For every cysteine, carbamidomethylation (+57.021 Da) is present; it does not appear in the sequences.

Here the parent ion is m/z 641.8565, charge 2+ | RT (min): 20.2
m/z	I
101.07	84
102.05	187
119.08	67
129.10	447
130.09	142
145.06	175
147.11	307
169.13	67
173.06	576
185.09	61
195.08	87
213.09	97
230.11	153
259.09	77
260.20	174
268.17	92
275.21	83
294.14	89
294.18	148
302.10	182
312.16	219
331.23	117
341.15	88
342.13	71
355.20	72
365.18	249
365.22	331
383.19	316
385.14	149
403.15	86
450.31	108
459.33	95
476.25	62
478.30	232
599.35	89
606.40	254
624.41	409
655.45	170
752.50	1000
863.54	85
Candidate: (+43.01)-EETQPPVALKK (confident, 99%)
Modifications: carbamylation on the N-terminus
Matched intensity: 66%
Bonds covered: 8 of 10
From protein: SERPINE1 mRNA-binding protein 1 (SERBP1, Q8NC51)
Position in protein: 93-103
Organism: Homo sapiens
Measured neutral mass: 1281.698 Da
Order not shown by the fragments: P6-V7, A8-L9
Identified fragments:
* 101.07 = imm Q
* 102.05 = imm E
* 129.10 = y(1)-H2O
* 130.09 = y(1)-NH3
* 145.06 = a(1)
* 147.11 = y(1)
* 173.06 = b(1)
* 230.11 = internal TQ
* 268.17 = internal PVA
* 275.21 = y(2)
* 294.18 = internal PPV
* 302.10 = b(2)
* 365.22 = internal PPVA
* 385.14 = b(3)-H2O
* 403.15 = b(3)
* 459.33 = y(4)
* 478.30 = internal PPVAL
* 606.40 = internal PPVALK
* 655.45 = y(6)
* 752.50 = y(7)
* 863.54 = y(8)-NH3

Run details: The sample material stems from Homo sapiens. Recorded for this sample: clinical group: histologically normal; time: adult; material: CD4+ T cells; extract: basic reversed-phase peptide fractionation; method: basic reversed-phase fractionation, LTQ Orbitrap Velos; fraction: 22. Cleaved with trypsin. The fragments were produced by HCD.